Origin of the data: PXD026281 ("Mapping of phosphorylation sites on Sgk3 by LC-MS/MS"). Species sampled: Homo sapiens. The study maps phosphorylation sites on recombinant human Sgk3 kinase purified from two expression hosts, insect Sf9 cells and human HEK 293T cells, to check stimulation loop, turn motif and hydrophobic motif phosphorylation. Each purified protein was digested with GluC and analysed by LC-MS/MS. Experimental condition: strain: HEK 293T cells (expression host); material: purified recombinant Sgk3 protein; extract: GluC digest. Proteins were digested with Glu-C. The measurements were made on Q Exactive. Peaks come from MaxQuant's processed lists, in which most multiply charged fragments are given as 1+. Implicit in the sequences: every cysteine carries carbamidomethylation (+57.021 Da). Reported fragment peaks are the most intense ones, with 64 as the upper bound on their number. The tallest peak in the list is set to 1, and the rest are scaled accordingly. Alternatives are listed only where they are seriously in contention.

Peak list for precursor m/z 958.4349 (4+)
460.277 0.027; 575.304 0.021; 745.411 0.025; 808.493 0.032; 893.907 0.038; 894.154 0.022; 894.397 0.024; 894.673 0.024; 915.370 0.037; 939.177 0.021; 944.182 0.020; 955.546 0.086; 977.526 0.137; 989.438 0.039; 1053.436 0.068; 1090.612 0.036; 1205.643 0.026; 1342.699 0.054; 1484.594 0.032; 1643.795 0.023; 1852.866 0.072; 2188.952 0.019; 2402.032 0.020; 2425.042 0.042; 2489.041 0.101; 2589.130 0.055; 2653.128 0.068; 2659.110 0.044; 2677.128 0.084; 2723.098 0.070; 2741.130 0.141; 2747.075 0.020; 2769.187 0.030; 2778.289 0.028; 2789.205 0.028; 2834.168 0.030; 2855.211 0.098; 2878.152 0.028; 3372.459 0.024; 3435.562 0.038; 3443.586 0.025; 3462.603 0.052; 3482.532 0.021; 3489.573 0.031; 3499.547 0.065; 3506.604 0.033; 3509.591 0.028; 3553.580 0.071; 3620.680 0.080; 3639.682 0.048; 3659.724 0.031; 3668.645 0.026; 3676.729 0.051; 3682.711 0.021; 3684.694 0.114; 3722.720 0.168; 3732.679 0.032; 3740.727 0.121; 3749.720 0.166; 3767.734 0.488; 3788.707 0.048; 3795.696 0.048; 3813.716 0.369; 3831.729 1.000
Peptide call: unassigned
Precursor neutral mass: 3829.710 Da